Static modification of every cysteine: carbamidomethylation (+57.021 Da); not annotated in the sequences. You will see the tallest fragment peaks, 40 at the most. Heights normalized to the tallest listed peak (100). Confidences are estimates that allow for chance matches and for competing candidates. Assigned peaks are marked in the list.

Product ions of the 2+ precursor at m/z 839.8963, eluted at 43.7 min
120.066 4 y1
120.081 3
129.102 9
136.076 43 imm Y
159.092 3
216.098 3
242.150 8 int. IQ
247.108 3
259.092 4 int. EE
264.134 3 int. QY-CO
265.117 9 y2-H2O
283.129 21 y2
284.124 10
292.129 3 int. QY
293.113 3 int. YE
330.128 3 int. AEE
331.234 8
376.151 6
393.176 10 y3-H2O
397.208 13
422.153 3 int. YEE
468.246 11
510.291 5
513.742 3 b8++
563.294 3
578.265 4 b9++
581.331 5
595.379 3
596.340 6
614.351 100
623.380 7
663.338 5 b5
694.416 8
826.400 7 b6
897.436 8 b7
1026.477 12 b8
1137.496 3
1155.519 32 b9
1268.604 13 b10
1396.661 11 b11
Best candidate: KIYEEYAEEIQYT (secure)
Elemental formula: C77H111N15O27; Error: +0.4 ppm; Bond coverage: 8 of 12; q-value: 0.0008; Protein: Carboxylic ester hydrolase (PSYICH_LOCUS5101, A0A9P0GAY5); Protein's organism: Psylliodes chrysocephalus; Specificity: one end was not made by the enzyme; Order taken from the database: K1-E5

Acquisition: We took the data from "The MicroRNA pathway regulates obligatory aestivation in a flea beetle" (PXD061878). This sample is of Psylliodes chrysocephalus origin. Sample conditions: material: whole body, adult females (pool of 4). Digestion of the proteins employed trypsin. The fragmentation method was HCD, and the measurements were made on Q Exactive.